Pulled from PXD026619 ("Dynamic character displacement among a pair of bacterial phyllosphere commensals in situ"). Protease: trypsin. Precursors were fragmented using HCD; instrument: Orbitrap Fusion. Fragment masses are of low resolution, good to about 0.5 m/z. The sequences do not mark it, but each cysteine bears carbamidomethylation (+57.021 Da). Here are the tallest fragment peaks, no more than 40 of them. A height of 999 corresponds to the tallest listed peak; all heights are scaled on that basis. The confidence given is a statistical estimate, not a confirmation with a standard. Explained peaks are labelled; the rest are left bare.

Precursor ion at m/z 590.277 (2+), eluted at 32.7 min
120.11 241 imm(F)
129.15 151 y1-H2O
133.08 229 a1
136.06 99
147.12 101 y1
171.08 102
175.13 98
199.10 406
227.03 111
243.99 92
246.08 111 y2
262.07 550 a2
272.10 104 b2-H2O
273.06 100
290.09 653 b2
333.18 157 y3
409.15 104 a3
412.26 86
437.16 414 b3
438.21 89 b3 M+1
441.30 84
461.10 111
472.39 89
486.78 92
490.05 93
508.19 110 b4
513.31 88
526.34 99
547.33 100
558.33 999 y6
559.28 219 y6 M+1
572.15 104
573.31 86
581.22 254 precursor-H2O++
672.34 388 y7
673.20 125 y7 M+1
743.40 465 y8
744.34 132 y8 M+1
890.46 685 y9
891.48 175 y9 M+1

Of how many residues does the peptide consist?
11 residues long.

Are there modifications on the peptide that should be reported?
No modifications to list.

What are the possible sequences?
CEFANPGASVK
Probability: 99%

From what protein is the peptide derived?
Cysteine synthase A (HKX05_07675, A0A7Y7UQS2, Sphingomonas sanguinis), residues 34 to 44 (other genes whose proteins hold it: 6).

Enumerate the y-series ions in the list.
y1, y2, y3, y6, y7, y8 and y9.